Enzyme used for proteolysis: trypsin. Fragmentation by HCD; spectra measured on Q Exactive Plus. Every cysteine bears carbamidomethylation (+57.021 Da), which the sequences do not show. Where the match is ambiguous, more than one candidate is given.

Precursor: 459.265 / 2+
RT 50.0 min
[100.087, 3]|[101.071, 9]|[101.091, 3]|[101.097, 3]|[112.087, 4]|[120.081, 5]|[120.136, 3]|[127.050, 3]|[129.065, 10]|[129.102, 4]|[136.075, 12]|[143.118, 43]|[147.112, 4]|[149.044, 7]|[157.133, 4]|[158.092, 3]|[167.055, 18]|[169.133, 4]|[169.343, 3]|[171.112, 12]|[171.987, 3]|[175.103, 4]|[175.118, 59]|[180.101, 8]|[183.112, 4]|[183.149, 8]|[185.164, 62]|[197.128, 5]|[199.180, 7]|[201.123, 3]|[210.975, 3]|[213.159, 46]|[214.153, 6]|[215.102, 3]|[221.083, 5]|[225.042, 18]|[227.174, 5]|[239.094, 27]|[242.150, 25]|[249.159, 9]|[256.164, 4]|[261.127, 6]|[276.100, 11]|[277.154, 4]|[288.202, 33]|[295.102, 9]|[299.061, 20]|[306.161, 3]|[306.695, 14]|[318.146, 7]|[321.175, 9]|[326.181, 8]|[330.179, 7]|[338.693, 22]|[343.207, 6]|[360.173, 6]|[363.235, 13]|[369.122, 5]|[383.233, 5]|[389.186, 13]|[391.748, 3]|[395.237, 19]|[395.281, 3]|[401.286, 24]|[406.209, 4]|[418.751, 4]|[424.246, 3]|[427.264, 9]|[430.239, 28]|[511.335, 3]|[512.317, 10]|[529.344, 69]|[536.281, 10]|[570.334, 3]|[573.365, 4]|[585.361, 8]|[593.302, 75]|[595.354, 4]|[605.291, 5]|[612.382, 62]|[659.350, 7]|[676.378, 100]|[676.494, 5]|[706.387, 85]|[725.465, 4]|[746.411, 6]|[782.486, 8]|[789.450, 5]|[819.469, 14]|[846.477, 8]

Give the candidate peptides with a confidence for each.
AGIM[+15.9949]QIIR, probability 99%

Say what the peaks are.
175.118  y1
288.202  y2
401.286  y3
529.344  y4
676.378  y5
338.693  y5^2+
395.237  y6^2+
846.477  y7
129.065  b2
242.150  b3
389.186  b4
158.092  y1-NH3
511.335  y4-H2O
512.317  y4-NH3
612.382  y5-CH4SO
659.350  y5-NH3
306.695  y5-CH4SO^2+
330.179  y5-NH3^2+
725.465  y6-CH4SO
363.235  y6-CH4SO^2+
782.486  y7-CH4SO
101.071  a2
214.153  a3
427.264  prec-CH4SO^2+
318.146  int. GIM[+15.9949]
112.087  imm(R-NH3)

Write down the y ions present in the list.
y1, y2, y3, y4, y5, y6 and y7.